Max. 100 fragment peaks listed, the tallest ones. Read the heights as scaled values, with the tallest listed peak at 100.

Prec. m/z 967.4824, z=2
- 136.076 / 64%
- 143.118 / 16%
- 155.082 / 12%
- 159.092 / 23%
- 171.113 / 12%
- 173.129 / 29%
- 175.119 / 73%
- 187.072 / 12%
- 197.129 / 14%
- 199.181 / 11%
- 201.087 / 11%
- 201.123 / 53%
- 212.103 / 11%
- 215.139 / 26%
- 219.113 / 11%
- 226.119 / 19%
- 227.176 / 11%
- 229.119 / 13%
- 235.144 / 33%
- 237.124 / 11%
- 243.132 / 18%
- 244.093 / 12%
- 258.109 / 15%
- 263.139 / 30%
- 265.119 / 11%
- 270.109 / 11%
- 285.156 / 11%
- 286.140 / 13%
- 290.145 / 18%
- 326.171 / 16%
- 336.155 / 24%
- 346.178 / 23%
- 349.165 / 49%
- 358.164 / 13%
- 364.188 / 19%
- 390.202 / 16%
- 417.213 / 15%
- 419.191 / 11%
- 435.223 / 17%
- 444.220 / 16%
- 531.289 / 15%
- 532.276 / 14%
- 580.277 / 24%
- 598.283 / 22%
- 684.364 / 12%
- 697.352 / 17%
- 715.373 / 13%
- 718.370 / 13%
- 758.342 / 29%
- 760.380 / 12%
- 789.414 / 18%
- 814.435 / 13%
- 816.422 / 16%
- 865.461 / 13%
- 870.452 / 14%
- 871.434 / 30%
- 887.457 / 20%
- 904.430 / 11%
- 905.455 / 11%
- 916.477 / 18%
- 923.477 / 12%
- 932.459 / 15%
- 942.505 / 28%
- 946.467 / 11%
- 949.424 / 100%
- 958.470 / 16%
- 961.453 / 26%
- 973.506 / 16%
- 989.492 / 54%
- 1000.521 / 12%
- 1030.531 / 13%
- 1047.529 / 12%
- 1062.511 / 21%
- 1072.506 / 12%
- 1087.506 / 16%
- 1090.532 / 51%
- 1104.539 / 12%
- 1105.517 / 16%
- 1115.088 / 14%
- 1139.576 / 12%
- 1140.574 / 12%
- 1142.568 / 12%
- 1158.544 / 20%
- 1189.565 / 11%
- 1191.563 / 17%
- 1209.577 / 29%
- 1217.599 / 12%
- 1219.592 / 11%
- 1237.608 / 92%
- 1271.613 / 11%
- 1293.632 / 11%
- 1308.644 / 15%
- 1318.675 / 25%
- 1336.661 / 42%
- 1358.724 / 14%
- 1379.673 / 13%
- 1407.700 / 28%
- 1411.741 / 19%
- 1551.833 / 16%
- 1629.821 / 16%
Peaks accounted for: 136.076 (immonium Y), 175.119 (y_1), 235.144 (a_2), 244.093 (GDA internal), 263.139 (b_2), 286.140 (LGD internal), 290.145 (y_2), 336.155 (TYA internal), 346.178 (b_3-H2O), 364.188 (b_3), 419.191 (y_3), 435.223 (VTYA internal), 532.276 (y_4), 580.277 (b_5-H2O), 598.283 (b_5), 697.352 (b_6), 718.370 (y_6), 789.414 (y_7), 904.430 (y_8), 958.470 (p-H2O 2+), 961.453 (y_9), 973.506 (b_8), 1030.531 (b_9), 1219.592 (y_11-H2O), 1237.608 (y_11), 1318.675 (y_12-H2O), 1336.661 (y_12), 1407.700 (y_13)
Best hit: YVTYAVYLGDASVLEDR, probability 0.99
Molecular formula: C88H132N20O29
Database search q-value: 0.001
Measured neutral mass: 1932.950 Da
Order taken from the database: Y1-V2, Y7-L8, S12-V13

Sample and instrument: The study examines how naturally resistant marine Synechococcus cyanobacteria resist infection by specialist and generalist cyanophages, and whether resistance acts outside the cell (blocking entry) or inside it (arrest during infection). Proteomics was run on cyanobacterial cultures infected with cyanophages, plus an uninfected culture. Experimental condition: organism: Synechococcus; treatment: cyanophage infection. Enzymatic digestion was performed using trypsin. Spectra were recorded on Q Exactive using HCD fragmentation.